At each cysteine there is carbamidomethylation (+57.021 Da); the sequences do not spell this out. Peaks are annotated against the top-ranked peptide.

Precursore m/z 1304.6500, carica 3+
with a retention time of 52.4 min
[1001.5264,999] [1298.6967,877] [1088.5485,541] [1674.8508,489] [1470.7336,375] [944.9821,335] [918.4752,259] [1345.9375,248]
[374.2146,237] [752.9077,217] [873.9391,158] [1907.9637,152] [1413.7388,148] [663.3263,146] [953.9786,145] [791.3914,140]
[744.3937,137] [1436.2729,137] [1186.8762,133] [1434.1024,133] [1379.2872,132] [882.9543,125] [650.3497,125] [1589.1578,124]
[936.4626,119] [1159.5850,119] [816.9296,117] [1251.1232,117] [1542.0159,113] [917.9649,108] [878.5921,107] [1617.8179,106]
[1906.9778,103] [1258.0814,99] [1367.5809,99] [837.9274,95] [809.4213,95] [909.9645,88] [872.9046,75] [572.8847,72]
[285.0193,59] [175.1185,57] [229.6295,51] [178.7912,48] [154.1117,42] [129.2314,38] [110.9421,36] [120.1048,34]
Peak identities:
ion	m/z
y1 +R	175.12
y3 +AQ	374.21
y6 +SMA	663.33
y7 +Q	791.39
y9 +PL	1001.53
y10 +S	1088.55
y12 +PL	1298.70
y13 +D	1413.74
y14 +G	1470.73
y15 +F	1617.82
y15++	809.42
y16 +G	1674.85
y16++	837.93
b8	936.46
b15++	882.95
b16++ +A	918.48
b17 +A	1906.98
b17++	953.98
b10-H2O	1159.59
b13-H2O++	744.39
b15-H2O++	873.94
b16-NH3++	909.96
b17-H2O++	944.98
Best match: QTIAHQQ[+0.9840]QQLTNLQMAAVTMGFGDPLSPLQSMAAQR - 0.20 or QTIAHQ[+0.9840]QQQLTNLQMAAVTMGFGDPLSPLQSMAAQR - 0.20 or QTIAHQQQ[+0.9840]QLTNLQMAAVTMGFGDPLSPLQSMAAQR - 0.20 or QTIAHQQQQLTNLQMAAVTMGFGDPLSPLQSMAAQR with an M+1 precursor - 0.15
Observed mass: 3910.928 Da

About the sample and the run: organism=Homo sapiens. The protease used was trypsin. The peptide ions were fragmented by HCD.